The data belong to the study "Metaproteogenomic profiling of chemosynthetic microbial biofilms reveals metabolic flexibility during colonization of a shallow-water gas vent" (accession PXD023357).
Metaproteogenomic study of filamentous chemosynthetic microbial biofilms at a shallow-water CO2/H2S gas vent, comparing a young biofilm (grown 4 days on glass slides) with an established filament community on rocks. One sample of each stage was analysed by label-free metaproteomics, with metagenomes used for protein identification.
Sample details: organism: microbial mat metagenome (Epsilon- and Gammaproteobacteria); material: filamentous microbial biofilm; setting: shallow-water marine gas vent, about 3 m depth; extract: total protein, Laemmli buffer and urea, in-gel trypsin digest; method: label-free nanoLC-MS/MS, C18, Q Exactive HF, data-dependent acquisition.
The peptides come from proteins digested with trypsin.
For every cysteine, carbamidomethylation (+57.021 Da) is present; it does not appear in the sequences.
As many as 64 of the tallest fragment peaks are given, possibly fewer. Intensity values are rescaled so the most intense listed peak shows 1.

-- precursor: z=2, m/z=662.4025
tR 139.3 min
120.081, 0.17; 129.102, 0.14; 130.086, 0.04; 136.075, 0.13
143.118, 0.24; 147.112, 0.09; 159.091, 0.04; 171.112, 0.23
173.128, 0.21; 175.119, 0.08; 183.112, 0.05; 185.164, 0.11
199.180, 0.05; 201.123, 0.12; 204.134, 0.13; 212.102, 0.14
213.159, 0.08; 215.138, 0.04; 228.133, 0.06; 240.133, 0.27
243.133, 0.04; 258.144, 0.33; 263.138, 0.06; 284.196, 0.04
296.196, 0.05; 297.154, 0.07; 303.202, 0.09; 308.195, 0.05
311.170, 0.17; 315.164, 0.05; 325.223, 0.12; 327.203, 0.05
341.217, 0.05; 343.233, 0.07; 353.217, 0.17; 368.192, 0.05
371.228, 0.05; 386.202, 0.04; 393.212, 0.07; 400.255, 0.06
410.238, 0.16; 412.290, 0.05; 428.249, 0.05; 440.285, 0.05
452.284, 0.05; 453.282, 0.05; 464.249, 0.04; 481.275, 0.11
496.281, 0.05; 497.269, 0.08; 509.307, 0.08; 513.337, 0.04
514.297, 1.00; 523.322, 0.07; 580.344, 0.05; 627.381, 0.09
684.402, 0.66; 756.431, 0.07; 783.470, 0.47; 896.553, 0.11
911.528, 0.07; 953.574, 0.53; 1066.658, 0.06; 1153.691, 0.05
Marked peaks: [(147.112, "y1 +K"), (204.134, "y2 +G"), (303.202, "y3 +V"), (514.297, "y5 +PN"), (627.381, "y6 +L"), (684.402, "y7 +G"), (783.470, "y8 +V"), (896.553, "y9 +L"), (953.574, "y10 +G"), (1066.658, "y11 +I"), (1153.691, "y12 +S"), (171.112, "b2 +GL"), (258.144, "b3 +S"), (371.228, "b4 +I"), (428.249, "b5 +G"), (129.102, "y1-H2O"), (130.086, "y1-NH3"), (497.269, "y5-NH3"), (240.133, "b3-H2O"), (353.217, "b4-H2O"), (410.238, "b5-H2O"), (523.322, "b6-H2O"), (143.118, "a2"), (343.233, "a4"), (400.255, "a5"), (173.128, "internal LS-CO"), (183.112, "internal LS-H2O"), (185.164, "internal LV-CO"), (201.123, "internal LS"), (212.102, "internal PN"), (213.159, "internal LV"), (284.196, "internal IGL"), (311.170, "internal PNV"), (327.203, "internal GLVG"), (368.192, "internal PNVG")]
Top candidate: GLSIGLVGLPNVGK
Assignment confidence: 99%
Runners-up: none close
Modifications: none
Molecular formula: C60H106N16O17
Monoisotopic mass: 1322.7922 Da
Bonds covered: 11 of 13
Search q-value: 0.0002
Precursor neutral mass: 1322.790 Da
Stretches of unproven order: G1-L2, P10-N11